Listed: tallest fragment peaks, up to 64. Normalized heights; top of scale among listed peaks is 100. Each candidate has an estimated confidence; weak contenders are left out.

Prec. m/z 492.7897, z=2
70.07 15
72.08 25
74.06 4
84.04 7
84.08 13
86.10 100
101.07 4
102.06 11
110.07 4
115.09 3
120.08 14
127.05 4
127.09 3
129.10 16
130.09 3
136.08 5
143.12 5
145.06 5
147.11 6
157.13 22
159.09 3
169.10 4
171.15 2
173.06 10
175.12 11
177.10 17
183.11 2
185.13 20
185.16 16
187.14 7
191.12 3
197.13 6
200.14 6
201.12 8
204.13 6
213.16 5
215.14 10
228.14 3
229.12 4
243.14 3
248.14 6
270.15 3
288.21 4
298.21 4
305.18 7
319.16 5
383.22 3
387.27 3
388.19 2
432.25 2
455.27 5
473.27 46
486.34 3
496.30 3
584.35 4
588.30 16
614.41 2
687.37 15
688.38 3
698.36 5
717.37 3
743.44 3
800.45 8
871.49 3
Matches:
1. LAIVDPATGK (prob. 99%)
Mods: none
Molecular formula: C44H77N11O14
Monoisotopic mass: 983.5651 Da
Error: -0.3 ppm
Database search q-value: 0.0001
Taxon: Toxoplasma gondii
Observed mass: 983.565 Da
Annotation: 86.10 imm L/I, 473.27 y5, 72.08 imm V, 157.13 a2, 185.13 b2, 129.10 y1-H2O, 185.16 internal-IV-CO, 588.30 y6, 70.07 imm P, 687.37 y7, 84.08 imm K-NH3, 800.45 y8, 305.18 y3, 204.13 y2, 147.11 y1, 213.16 internal-IV, 298.21 b3, 74.06 imm T, 169.10 internal-PA, 130.09 y1-NH3, 871.49 y9, 228.14 y5-H2O++, 270.15 internal-PAT

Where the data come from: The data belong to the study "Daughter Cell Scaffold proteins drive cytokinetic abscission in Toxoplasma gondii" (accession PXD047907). The origin of the sample is Toxoplasma gondii GT1. Protein cleavage by trypsin. The data come from Q Exactive.